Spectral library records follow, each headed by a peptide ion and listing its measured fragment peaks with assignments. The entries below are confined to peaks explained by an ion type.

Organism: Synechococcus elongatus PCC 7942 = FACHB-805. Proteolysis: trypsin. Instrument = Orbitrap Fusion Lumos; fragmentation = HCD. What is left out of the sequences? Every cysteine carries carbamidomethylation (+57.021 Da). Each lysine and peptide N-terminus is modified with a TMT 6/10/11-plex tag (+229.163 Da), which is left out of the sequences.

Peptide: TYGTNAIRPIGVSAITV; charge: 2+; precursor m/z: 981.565
1. pic 187.144 / 4.2 (internal-IT-CO)
2. pic 215.139 / 7.2 (internal-IT)
3. pic 219.134 / 33.7 (y2)
4. pic 230.171 / 100.0 (whole tag)
5. pic 268.167 / 6.8 (internal-PIG)
6. pic 272.162 / 4.2 (internal-SAI)
7. pic 303.223 / 27.9 (a1)
8. pic 331.218 / 54.8 (b1)
9. pic 367.234 / 5.0 (internal-PIGV)
10. pic 466.287 / 11.7 (a2)
11. pic 494.282 / 19.2 (b2)
12. pic 525.304 / 5.2 (internal-PIGVSA)
13. pic 551.303 / 13.5 (b3)
14. pic 553.812 / 16.8 (b8^2)
15. pic 593.825 / 7.6 (b9-NH3^2)
16. pic 652.352 / 7.7 (b4)
17. pic 658.879 / 5.1 (b10^2)
18. pic 678.878 / 4.7 (b11-NH3^2)
19. pic 736.925 / 6.4 (b12^2)
20. pic 737.424 / 7.1 (b12^2 iso1)
21. pic 766.393 / 13.5 (b5)
22. pic 780.441 / 36.8 (b13^2)
23. pic 806.953 / 4.9 (b14-H2O^2)
24. pic 815.960 / 64.4 (b14^2)
25. pic 837.431 / 26.7 (b6)
26. pic 856.510 / 5.3 (y9)
27. pic 872.502 / 47.1 (b15^2)
28. pic 914.019 / 4.3 (b16-H2O^2)
29. pic 914.522 / 6.3 (b16-H2O^2 iso1)
30. pic 923.026 / 28.4 (b16^2)
31. pic 950.513 / 19.2 (b7)
32. pic 972.560 / 23.2 (parent-H2O^2)
33. pic 973.059 / 31.0 (parent-NH3^2)
34. pic 995.590 / 4.4 (y10-NH3)
35. pic 1012.613 / 7.8 (y10)
36. pic 1089.588 / 33.5 (b8-NH3)
37. pic 1106.615 / 9.2 (b8)
38. pic 1125.696 / 5.8 (y11)
39. pic 1196.731 / 6.4 (y12)
40. pic 1310.783 / 10.9 (y13)
41. pic 1356.748 / 6.0 (b11-NH3)
42. pic 1411.833 / 6.1 (y14)
43. pic 1468.849 / 24.2 (y15)
44. pic 1602.925 / 8.2 (a14)
45. pic 1630.917 / 7.7 (b14)
46. pic 1631.912 / 39.7 (y16)
Est. probability: 99%

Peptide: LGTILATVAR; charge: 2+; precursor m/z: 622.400
1. pic 112.087 / 13.1 (R-NH3 immonium)
2. pic 157.109 / 1.9 (y1-H2O)
3. pic 158.092 / 9.0 (y1-NH3)
4. pic 175.119 / 52.5 (y1)
5. pic 229.130 / 15.5 (y2-NH3)
6. pic 230.170 / 100.0 (whole tag)
7. pic 246.156 / 4.5 (y2)
8. pic 254.150 / 3.3 (internal-GTI-H2O)
9. pic 272.161 / 3.2 (internal-GTI)
10. pic 315.260 / 21.8 (a1)
11. pic 328.198 / 3.4 (y3-NH3)
12. pic 343.255 / 22.8 (b1)
13. pic 345.225 / 3.7 (y3)
14. pic 400.276 / 7.0 (b2)
15. pic 446.273 / 2.3 (y4)
16. pic 473.327 / 4.7 (a3)
17. pic 501.324 / 14.2 (b3)
18. pic 517.310 / 6.2 (y5)
19. pic 586.414 / 5.3 (a4)
20. pic 613.397 / 8.4 (parent-H2O^2)
21. pic 614.409 / 27.2 (b4)
22. pic 630.393 / 8.0 (y6)
23. pic 727.495 / 24.1 (b5)
24. pic 743.474 / 4.7 (y7)
25. pic 798.531 / 17.6 (b6)
26. pic 844.525 / 5.7 (y8)
27. pic 881.565 / 10.2 (b7-H2O)
28. pic 899.578 / 15.8 (b7)
29. pic 901.546 / 32.6 (y9)
30. pic 980.631 / 3.7 (b8-H2O)
31. pic 998.649 / 3.5 (b8)
Est. probability: 99%

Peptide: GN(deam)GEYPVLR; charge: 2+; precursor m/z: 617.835
1. pic 112.087 / 12.2 (R-NH3 immonium)
2. pic 136.076 / 42.9 (Y immonium)
3. pic 157.109 / 3.5 (y1-H2O)
4. pic 158.093 / 12.1 (y1-NH3)
5. pic 169.134 / 12.3 (internal-PV-CO)
6. pic 175.119 / 100.0 (y1)
7. pic 197.129 / 12.9 (internal-PV)
8. pic 230.170 / 42.1 (whole tag)
9. pic 233.128 / 1.8 (internal-YP-CO)
10. pic 259.197 / 3.1 (a1)
11. pic 261.124 / 2.5 (internal-YP)
12. pic 271.177 / 20.0 (y2-NH3)
13. pic 287.192 / 5.8 (b1)
14. pic 288.204 / 6.9 (y2)
15. pic 302.099 / 2.1 (internal-N(deam)GE)
16. pic 310.213 / 4.5 (internal-PVL)
17. pic 360.194 / 2.0 (internal-YPV)
18. pic 370.246 / 3.2 (y3-NH3)
19. pic 402.219 / 23.5 (b2)
20. pic 459.241 / 5.0 (b3)
21. pic 467.298 / 14.4 (y4-NH3)
22. pic 484.325 / 13.9 (y4)
23. pic 560.288 / 11.7 (a4)
24. pic 588.283 / 64.1 (b4)
25. pic 608.827 / 4.1 (parent-H2O^2)
26. pic 630.361 / 3.4 (y5-NH3)
27. pic 647.388 / 20.3 (y5)
28. pic 723.352 / 15.6 (a5)
29. pic 751.346 / 79.7 (b5)
30. pic 833.452 / 36.8 (y7)
31. pic 848.398 / 10.0 (b6)
32. pic 919.475 / 10.4 (a7)
33. pic 947.467 / 25.9 (b7)
Est. probability: 99%

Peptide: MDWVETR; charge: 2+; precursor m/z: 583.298
1. pic 112.087 / 13.8 (R-NH3 immonium)
2. pic 158.092 / 26.0 (y1-NH3)
3. pic 159.092 / 14.3 (W immonium)
4. pic 175.119 / 85.1 (y1)
5. pic 230.171 / 100.0 (whole tag)
6. pic 231.098 / 4.3 (internal-ET)
7. pic 258.159 / 3.9 (y2-H2O)
8. pic 259.140 / 19.5 (y2-NH3)
9. pic 276.167 / 97.5 (y2)
10. pic 302.113 / 6.1 (internal-DW)
11. pic 333.216 / 9.9 (a1)
12. pic 361.211 / 12.0 (b1)
13. pic 388.183 / 5.2 (y3-NH3)
14. pic 405.210 / 4.9 (y3)
15. pic 476.238 / 61.5 (b2)
16. pic 504.276 / 7.1 (y4)
17. pic 574.289 / 5.5 (parent-H2O^2)
18. pic 634.325 / 5.8 (a3)
19. pic 662.318 / 37.4 (b3)
20. pic 690.357 / 46.4 (y5)
21. pic 733.393 / 6.3 (a4)
22. pic 761.385 / 26.6 (b4)
23. pic 805.383 / 15.0 (y6)
24. pic 890.429 / 33.2 (b5)
Est. probability: 99%